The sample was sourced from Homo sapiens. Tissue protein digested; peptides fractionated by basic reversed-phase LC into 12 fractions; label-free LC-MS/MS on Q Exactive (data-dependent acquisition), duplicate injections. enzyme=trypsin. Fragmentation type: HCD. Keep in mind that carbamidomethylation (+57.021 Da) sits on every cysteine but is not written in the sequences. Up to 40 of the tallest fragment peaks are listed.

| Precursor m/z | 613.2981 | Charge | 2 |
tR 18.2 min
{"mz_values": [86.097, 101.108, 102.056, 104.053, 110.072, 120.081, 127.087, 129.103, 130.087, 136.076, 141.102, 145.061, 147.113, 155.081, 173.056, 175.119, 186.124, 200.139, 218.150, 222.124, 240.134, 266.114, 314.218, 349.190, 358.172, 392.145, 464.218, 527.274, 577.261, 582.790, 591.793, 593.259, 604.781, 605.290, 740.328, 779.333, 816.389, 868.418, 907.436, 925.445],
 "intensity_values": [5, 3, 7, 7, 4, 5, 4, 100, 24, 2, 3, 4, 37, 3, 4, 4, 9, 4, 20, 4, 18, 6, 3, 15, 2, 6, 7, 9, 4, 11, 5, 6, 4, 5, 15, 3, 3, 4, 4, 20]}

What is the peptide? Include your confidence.
[Carbamyl]-EKGKFEDMAK [99%]

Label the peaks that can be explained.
{"imm(K)": 101.108, "imm(E)": 102.056, "imm(M)": 104.053, "imm(F)": 120.081, "y1-H2O": 129.103, "y1-NH3": 130.087, "a1": 145.061, "y1": 147.113, "b1": 173.056, "int. KG": 186.124, "y2-H2O": 200.139, "y2": 218.150, "int. KGK": 314.218, "y3": 349.190, "b3": 358.172, "int. FED": 392.145, "y4": 464.218, "y9++": 527.274, "y5": 593.259, "parent-NH3++": 604.781, "y6": 740.328, "y7": 868.418, "y8-H2O": 907.436, "y8": 925.445}

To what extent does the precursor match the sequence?
Since the calculated m/z is 613.2977, the error works out to +0.6 ppm.

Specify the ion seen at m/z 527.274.
The peak at m/z 527.274 belongs to y9++, i.e. the last 9 residues (KGKFEDMAK), charge 2+.

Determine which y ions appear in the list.
y1, y2, y3, y4, y5, y6, y7, y8 and y9.